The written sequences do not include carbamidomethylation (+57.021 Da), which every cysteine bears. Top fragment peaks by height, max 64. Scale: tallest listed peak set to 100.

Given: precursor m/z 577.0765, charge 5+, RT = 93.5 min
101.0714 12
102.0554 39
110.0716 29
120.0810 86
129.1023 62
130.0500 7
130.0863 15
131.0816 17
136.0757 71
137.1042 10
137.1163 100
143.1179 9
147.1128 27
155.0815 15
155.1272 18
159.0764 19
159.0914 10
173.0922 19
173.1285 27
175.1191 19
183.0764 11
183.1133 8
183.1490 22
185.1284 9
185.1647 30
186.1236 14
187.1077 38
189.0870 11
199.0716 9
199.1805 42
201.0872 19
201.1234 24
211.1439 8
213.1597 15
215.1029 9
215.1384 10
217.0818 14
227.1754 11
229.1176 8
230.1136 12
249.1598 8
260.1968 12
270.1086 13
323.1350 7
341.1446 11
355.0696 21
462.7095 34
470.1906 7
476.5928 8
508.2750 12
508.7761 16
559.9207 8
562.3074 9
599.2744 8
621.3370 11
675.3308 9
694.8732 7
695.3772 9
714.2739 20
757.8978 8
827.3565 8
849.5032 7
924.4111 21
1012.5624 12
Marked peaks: 101.0714 -> immonium Q, 102.0554 -> a1, 110.0716 -> immonium H, 120.0810 -> immonium F, 129.1023 -> y1-H2O, 130.0863 -> y1-NH3, 136.0757 -> immonium Y, 147.1128 -> y1, 173.0922 -> a2, 183.0764 -> b2-H2O, 201.0872 -> b2, 230.1136 -> internal ASA, 260.1968 -> y2, 270.1086 -> b3-H2O, 341.1446 -> b4-H2O, 470.1906 -> b5-H2O, 562.3074 -> y9-NH3++, 621.3370 -> y10++, 694.8732 -> y11++, 695.3772 -> y11++ isotope, 849.5032 -> y7, 1012.5624 -> y8
Proposed peptide: EASAESDVGKSSESEFTQYTTHHILK
ID confidence: 90%
Other possibilities: -
Modifications: none
Share of listed intensity explained: 41%
Protein: Protein ITPRID2 (ITPRID2, P28290)
Species: Homo sapiens

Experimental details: Source organism: Homo sapiens. Enzyme: trypsin. Note that fragmentation was by HCD.